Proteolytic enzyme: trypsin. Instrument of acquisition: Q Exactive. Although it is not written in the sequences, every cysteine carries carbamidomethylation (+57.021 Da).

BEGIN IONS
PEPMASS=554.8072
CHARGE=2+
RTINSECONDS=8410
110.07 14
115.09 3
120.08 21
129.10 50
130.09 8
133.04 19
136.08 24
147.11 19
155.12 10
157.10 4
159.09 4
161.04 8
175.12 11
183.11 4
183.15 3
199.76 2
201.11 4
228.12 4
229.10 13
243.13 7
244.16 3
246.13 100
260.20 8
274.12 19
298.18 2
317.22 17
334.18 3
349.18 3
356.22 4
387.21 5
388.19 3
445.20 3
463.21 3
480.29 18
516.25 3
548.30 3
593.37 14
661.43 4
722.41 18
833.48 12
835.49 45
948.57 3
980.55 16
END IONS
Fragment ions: y1 +K 147.11; y2 +L 260.20; y3 +G 317.22; y4 +Y 480.29; y5 +L 593.37; y6 +E 722.41; y7 +L 835.49; y8 +L 948.57; b2 +CL 274.12; b3 +L 387.21; b4 +E 516.25; y1-H2O 129.10; y1-NH3 130.09; a1 133.04; a2 246.13; internal LE 243.13; internal LYG 334.18; internal LLE 356.22; internal ELYG 463.21; imm(Y) 136.08
Sequences that fit:
- CLLELYGLK (confident, 99%)
Mods: only the fixed ones | Calculated mass: 1107.5998 Da | Explained intensity: 72% | Order taken from the database: none